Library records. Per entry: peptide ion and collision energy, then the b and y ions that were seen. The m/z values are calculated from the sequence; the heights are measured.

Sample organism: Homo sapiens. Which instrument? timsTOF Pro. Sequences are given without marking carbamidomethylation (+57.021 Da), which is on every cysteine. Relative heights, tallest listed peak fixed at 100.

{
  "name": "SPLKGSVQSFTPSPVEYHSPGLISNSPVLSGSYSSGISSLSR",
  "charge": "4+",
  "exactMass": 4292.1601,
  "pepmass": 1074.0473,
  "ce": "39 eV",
  "peaks": {"549.299": [54, "y5"],"566.803": [80, "b11 2+"],"600.796": [56, "y12 2+"],"700.854": [77, "y14 2+"],"798.915": [100, "y16 2+"],"806.437": [37, "y8"],"842.431": [69, "y17 2+"],"893.469": [58, "y9"],"1132.600": [25, "b11"],"1200.585": [35, "y12"],"1287.618": [18, "y13"],"1305.664": [78, "b25 2+"],"1489.249": [37, "y29 2+"]}
}

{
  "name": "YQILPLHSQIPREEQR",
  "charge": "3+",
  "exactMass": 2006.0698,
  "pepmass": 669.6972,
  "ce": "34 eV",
  "peaks": {"292.129": [100, "b2"],"303.178": [25, "y2"],"405.213": [21, "b3"],"518.297": [37, "b4"],"528.283": [29, "y8 2+"],"571.799": [52, "y9 2+"],"640.329": [27, "y10 2+"],"696.871": [42, "y11 2+"],"745.397": [57, "y12 2+"],"801.939": [39, "y13 2+"],"814.417": [20, "y6"],"858.481": [25, "y14 2+"],"865.493": [21, "b7"],"922.510": [27, "y15 2+"],"927.501": [36, "y7"],"1279.650": [35, "y10"]}
}

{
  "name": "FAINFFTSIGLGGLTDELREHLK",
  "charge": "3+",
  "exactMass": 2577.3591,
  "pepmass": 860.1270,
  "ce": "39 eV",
  "peaks": {"446.240": [43, "b4"],"769.420": [100, "y14 2+"],"825.962": [50, "y15 2+"],"869.478": [51, "y16 2+"],"920.002": [50, "y17 2+"],"993.536": [82, "y18 2+"],"1039.553": [49, "y8"],"1124.092": [60, "y20 2+"],"1180.634": [41, "y21 2+"]}
}